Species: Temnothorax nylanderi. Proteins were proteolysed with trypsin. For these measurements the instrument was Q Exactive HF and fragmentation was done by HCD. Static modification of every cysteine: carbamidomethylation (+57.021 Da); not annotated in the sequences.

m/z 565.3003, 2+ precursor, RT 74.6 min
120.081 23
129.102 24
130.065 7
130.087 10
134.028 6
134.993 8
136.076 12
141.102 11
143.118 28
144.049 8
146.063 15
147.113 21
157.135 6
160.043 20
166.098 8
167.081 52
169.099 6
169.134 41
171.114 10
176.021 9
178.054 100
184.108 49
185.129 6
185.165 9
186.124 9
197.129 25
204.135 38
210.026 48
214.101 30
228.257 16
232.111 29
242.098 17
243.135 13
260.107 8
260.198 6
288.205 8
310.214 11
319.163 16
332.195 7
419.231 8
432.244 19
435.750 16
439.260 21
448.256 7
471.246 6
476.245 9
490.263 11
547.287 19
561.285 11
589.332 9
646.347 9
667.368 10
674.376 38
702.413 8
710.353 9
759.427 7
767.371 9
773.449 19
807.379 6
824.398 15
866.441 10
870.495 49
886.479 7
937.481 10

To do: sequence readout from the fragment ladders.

The 2+ precursor ion, m/z 565.3003, has neutral mass 1128.586 Da.

y ladder as read from the C-terminus, with water plus a proton (19.018) as the base:
y1 147.113: +128.095 = K
y2 204.135: +57.022 = G
y3 319.163: +115.028 = D
y4 432.244: +113.081 = L/I
y5 561.285: +129.041 = E
y6 674.376: +113.091 = L/I
y7 773.449: +99.073 = V
y8 870.495: +97.046 = P
MH+ exceeds the last y ion by 259.10, corresponding to a gap that fits C(+57.02) + V, or M + Q (order open)

These singly charged ions give only part of the sequence: [259.10]PVLELDGK. Mass does not tell L from I, so L stands for either.

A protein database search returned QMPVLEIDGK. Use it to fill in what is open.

259.10 = QM (calculated 259.099)
Its calculated mass is 1128.585 Da, and the precursor gives 1128.586.

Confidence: 0.99
Marked peaks: y1-H2O = 129.10; y1-NH3 = 130.09; y1 = 147.11; y2-H2O = 186.12; y2 = 204.14; a2 = 232.11; b2-H2O = 242.10; b2 = 260.11; internal PVL = 310.21; y3 = 319.16; y4 = 432.24; y8++ = 435.75; internal LEID = 471.25; y5 = 561.29; internal PVLEID = 667.37; y6 = 674.38; y7 = 773.45; y8 = 870.50